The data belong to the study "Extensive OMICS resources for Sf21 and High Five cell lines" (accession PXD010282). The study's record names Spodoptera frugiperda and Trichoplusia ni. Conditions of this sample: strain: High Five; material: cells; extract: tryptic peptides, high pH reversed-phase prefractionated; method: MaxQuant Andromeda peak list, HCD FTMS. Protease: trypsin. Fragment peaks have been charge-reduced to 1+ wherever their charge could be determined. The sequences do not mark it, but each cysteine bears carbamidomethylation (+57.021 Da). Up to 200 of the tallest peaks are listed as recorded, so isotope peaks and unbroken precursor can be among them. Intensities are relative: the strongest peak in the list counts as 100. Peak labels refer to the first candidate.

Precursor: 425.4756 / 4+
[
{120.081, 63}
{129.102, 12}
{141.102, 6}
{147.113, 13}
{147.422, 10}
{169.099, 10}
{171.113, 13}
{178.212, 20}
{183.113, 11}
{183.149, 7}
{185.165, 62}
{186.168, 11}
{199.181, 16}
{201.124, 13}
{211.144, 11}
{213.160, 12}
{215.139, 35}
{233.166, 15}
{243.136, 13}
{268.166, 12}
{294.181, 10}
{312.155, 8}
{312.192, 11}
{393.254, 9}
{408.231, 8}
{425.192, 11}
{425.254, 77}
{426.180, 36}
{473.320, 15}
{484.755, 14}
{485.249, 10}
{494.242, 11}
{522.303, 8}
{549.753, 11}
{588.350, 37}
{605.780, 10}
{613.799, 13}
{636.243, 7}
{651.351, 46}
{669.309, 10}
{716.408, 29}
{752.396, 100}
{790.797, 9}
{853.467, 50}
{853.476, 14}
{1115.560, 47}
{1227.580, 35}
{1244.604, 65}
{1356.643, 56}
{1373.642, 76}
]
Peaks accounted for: 147.113 (y1), 473.320 (y4), 588.350 (y5), 716.408 (y6), 853.467 (y7), 484.755 (y8²⁺), 1115.560 (y9), 1244.604 (y10), 1373.642 (y11), 213.160 (b2), 613.799 (b10²⁺), 129.102 (y1-H2O), 1227.580 (y10-NH3), 1356.643 (y11-NH3), 185.165 (a2), 171.113 (internal GL), 215.139 (internal LE-CO), 243.136 (internal LE), 120.081 (imm(F)), 186.168 (a2 iso1)
Top candidate: VILEEFDHQDGLRK, 99%
Chemical formula: C75H119N21O24; Calculated monoisotopic mass: 1697.8737 Da; Mass error: -0.2 ppm; Explained intensity: 55%; Bonds covered: 10 of 13; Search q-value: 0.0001; Precursor neutral mass: 1697.873 Da